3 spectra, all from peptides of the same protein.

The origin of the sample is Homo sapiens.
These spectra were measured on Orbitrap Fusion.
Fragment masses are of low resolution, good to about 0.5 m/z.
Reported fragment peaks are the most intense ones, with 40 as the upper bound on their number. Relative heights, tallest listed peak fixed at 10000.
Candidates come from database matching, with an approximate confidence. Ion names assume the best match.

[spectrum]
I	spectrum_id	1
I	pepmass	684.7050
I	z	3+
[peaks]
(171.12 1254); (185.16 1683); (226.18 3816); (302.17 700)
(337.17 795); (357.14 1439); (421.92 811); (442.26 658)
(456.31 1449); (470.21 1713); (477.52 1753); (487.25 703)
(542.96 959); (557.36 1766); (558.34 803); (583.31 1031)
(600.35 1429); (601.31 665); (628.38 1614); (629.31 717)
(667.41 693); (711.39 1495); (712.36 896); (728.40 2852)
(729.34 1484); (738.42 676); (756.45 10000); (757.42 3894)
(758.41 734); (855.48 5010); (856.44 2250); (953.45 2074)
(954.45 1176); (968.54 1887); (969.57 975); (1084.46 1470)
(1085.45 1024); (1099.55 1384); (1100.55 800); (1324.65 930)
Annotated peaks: {"185.16": "y1", "456.31": "y4", "557.36": "y5", "628.38": "y6", "756.45": "y8", "855.48": "y9", "968.54": "y10", "1099.55": "y11", "1324.65": "y13", "171.12": "b2", "302.17": "b3", "487.25": "b5", "600.35": "b6", "728.40": "b7", "953.45": "b9", "1084.46": "b10", "542.96": "b10++", "667.41": "y7-H2O", "738.42": "y8-H2O", "470.21": "b5-NH3", "583.31": "b6-NH3", "711.39": "b7-NH3", "558.34": "y5 isotope", "601.31": "b6 isotope", "629.31": "y6 isotope", "712.36": "b7-NH3 isotope", "729.34": "b7 isotope", "757.42": "y8 isotope", "856.44": "y9 isotope", "954.45": "b9 isotope", "969.57": "y10 isotope", "1085.45": "b10 isotope", "1100.55": "y11 isotope"}
Match: VAMANIQPQMLVAGATSIAR(+10) (secure, 99%)

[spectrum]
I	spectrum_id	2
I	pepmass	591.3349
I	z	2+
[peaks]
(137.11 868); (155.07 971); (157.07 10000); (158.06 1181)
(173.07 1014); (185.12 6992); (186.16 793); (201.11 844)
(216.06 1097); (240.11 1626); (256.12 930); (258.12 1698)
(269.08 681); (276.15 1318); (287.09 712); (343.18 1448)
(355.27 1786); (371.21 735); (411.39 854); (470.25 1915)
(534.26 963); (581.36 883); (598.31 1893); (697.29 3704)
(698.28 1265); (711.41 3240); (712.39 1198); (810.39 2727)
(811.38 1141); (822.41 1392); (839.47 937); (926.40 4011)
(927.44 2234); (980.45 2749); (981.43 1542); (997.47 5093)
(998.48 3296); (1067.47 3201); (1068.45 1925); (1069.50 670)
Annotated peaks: {"155.07": "y1", "355.27": "y3", "470.25": "y4", "598.31": "y5", "711.41": "y6", "839.47": "y7", "926.40": "y8", "997.47": "y9", "185.12": "b2", "256.12": "b3", "343.18": "b4", "712.39": "b7", "137.11": "y1-H2O", "581.36": "y5-NH3", "822.41": "y7-NH3", "411.39": "y7-H2O++", "980.45": "y9-NH3", "810.39": "b8-NH3", "157.07": "a2", "811.38": "b8-NH3 isotope", "927.44": "y8 isotope", "981.43": "y9-NH3 isotope", "998.48": "y9 isotope"}
Match: ALASQLQDSLK(+8) (secure, 99%)

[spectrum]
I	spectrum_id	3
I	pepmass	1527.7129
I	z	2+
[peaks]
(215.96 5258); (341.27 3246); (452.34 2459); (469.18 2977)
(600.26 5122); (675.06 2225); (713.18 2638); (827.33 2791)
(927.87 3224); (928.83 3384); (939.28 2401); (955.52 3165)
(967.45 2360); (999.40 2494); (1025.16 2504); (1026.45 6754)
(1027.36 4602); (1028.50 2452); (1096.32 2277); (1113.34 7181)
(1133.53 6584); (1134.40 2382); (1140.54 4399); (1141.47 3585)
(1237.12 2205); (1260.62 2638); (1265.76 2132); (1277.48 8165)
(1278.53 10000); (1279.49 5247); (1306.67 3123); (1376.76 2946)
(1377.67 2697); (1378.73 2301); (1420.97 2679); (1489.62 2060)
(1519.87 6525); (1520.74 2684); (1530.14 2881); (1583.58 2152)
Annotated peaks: {"341.27": "y3", "469.18": "y4", "600.26": "y5", "713.18": "y6", "827.33": "y7", "955.52": "y8", "1026.45": "y9", "1140.54": "y10", "1277.48": "y11", "1376.76": "y12", "1489.62": "y13", "215.96": "b2", "1260.62": "y11-NH3", "1133.53": "b10 or y20++", "1027.36": "y9 isotope", "1141.47": "y10 isotope", "1377.67": "y12 isotope"}
Match: TNISDEESEQATEMLVHNAQNLMQSVK(+8) (secure, 99%)

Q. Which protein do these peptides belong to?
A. Vinculin (VCL, P18206).

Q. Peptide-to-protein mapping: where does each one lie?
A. ALASQLQDSLK (571-581), VAMANIQPQMLVAGATSIAR (739-758), TNISDEESEQATEMLVHNAQNLMQSVK (1077-1103).

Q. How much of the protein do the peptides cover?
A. Coverage by residue: 58 of 1134 (5%).